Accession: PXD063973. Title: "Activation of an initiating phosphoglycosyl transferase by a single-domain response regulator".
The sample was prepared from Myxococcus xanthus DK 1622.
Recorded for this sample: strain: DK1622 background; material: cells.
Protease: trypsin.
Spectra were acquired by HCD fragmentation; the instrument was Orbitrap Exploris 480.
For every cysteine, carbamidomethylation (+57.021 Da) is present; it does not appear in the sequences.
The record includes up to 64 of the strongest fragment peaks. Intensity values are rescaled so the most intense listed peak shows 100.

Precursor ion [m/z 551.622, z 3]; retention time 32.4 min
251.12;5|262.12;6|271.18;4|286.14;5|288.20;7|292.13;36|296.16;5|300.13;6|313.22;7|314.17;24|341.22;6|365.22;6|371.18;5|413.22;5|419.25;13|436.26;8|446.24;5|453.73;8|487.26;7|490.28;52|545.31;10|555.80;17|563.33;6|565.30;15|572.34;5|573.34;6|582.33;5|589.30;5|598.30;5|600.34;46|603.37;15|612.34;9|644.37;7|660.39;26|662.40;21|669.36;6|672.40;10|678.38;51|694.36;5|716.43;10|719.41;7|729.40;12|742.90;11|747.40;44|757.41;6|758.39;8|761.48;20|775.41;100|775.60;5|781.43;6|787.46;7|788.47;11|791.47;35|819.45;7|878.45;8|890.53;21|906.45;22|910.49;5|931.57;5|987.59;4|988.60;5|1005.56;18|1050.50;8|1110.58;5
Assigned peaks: 271.18 (y2-NH3) | 286.14 (internal-N(+0.98)GL) | 288.20 (y2) | 419.25 (y3) | 453.73 (y8(2+)) | 487.26 (b5) | 490.28 (y4) | 572.34 (a6) | 582.33 (b6-H2O) | 600.34 (b6) | 603.37 (y5) | 660.39 (y6) | 719.41 (a7) | 729.40 (b7-H2O) | 747.40 (b7) | 758.39 (y7-NH3) | 775.41 (y7) | 878.45 (b8) | 906.45 (y8) | 1050.50 (b10)
Sequence: KTEGALFMN(+0.98)GLAMLR - 99%
Molecular formula: C72H121N19O21S2
Calculated monoisotopic mass: 1651.8426 Da
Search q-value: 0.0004
Precursor neutral mass: 1651.844 Da
Stretches of unproven order: K1-A5, L14-R15